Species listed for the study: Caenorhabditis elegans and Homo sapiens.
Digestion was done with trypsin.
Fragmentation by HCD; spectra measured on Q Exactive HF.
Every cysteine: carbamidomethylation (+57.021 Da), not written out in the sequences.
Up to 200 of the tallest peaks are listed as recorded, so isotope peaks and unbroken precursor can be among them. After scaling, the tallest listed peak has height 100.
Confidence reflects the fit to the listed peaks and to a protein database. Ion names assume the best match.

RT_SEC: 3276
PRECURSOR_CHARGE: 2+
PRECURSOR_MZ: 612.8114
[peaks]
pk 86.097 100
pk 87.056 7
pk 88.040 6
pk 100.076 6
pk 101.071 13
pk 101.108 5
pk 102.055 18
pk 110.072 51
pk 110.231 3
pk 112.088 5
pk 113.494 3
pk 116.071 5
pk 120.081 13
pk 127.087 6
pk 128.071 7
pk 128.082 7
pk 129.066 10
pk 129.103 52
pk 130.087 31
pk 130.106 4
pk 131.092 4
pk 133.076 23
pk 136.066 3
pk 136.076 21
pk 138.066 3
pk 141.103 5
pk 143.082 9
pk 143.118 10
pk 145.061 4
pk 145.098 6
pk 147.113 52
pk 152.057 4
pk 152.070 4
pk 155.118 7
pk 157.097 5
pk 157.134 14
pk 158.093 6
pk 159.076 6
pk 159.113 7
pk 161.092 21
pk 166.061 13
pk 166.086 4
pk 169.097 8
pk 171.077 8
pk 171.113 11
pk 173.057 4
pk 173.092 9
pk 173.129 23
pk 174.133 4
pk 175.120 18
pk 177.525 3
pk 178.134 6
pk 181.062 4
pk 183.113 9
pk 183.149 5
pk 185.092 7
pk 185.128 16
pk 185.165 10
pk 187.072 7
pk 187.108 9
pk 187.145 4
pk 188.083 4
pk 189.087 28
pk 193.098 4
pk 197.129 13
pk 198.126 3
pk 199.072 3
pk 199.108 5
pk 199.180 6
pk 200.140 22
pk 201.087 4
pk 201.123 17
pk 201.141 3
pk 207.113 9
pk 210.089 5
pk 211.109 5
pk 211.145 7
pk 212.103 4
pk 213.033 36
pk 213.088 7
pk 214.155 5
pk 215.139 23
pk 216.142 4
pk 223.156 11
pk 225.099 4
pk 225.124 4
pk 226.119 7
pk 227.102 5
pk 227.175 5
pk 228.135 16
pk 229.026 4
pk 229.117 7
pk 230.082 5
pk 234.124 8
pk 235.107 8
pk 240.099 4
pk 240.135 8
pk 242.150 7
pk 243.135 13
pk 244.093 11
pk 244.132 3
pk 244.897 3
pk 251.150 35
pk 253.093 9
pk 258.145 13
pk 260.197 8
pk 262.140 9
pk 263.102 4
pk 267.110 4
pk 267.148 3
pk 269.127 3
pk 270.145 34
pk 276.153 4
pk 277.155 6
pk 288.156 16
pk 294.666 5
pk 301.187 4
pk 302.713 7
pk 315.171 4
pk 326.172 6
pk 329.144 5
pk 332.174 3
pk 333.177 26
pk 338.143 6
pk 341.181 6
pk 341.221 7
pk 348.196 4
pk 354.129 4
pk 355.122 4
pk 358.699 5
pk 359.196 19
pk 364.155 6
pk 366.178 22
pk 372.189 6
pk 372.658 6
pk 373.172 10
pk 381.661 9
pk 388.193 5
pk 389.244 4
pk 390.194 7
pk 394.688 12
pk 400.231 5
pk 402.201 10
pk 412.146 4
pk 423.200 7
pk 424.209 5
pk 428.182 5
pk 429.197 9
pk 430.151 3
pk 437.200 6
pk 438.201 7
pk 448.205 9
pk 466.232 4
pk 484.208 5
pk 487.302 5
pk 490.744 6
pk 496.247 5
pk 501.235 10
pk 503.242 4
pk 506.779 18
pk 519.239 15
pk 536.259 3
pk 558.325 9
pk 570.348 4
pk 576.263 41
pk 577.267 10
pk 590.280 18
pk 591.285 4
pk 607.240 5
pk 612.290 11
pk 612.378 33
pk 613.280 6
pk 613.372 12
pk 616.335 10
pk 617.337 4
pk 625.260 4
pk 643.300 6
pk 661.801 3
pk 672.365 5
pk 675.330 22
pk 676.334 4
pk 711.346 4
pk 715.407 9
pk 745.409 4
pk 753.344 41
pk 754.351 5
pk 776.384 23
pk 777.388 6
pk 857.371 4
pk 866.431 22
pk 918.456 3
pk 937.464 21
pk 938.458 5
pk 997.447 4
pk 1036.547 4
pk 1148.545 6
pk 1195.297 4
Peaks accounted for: 147.113: y_1 +K, 262.140: y_2 +D, 519.239: y_4 +EQ, 590.280: y_5 +A, 753.344: y_6 +Y, 866.431: y_7 +I, 937.464: y_8 +A, 189.087: b_2 +TS, 288.156: b_3 +V, 359.196: b_4 +A, 129.103: y_1-H2O, 130.087: y_1-NH3, 244.132: y_2-H2O, 372.189: y_3-H2O, 373.172: y_3-NH3, 501.235: y_4-H2O, 171.077: b_2-H2O, 270.145: b_3-H2O, 341.181: b_4-H2O, 161.092: a_2, 240.135: internal SVA-H2O, 258.145: internal SVA, 329.144: internal AEQ, 86.097: imm L/I, 88.040: imm D, 101.071: imm Q, 101.108: imm K, 102.055: imm E, 136.076: imm Y, 130.106: y_1-H2O iso1, 131.092: y_1-NH3 iso1, 591.285: y_5 iso1, 754.351: y_6 iso1
Rank 1: TSVAIYAEQDK, 99%
Elemental formula: C53H85N13O20 | Calculated mass: 1223.6034 Da | Precursor error: +4.0 ppm | Intensity explained: 32% | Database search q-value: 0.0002 | From protein: Pyruvate carboxylase 1 (pyc-1, O17732) | Location: 57-67 | Order not shown by the fragments: T1-S2, E8-Q9